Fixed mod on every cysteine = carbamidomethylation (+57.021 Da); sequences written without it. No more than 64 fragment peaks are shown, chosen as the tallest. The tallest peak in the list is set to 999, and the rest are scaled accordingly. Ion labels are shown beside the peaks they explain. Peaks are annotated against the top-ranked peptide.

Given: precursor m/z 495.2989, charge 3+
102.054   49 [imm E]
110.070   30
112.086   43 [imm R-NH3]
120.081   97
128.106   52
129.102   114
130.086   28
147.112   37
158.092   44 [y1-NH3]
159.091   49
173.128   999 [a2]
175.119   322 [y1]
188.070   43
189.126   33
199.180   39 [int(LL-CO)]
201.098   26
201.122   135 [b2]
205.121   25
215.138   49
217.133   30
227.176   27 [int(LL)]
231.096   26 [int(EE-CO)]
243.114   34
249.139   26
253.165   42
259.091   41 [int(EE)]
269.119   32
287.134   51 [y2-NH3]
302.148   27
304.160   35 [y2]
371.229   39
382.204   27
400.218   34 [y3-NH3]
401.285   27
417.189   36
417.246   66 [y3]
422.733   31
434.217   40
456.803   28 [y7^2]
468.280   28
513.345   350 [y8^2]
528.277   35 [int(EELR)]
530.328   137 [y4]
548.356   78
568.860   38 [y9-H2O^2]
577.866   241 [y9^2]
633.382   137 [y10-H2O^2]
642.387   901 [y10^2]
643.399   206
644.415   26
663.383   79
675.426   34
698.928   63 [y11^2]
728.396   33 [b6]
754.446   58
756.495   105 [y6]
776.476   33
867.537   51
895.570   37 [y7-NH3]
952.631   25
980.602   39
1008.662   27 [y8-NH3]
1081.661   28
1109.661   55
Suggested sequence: SLEELRLLLLER
Probability correct: 99%
Competing matches: none
Modified residues: none | Molecular formula: C66H118N18O20 | Calculated monoisotopic mass: 1482.8770 Da | Precursor error: -1.4 ppm | Explained intensity: 70% | Bonds covered: 10 of 11 | Residues the ladder does not order: none

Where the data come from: The sample: run type: standard. Fragmentation method: HCD. The sample consists of synthetic peptides.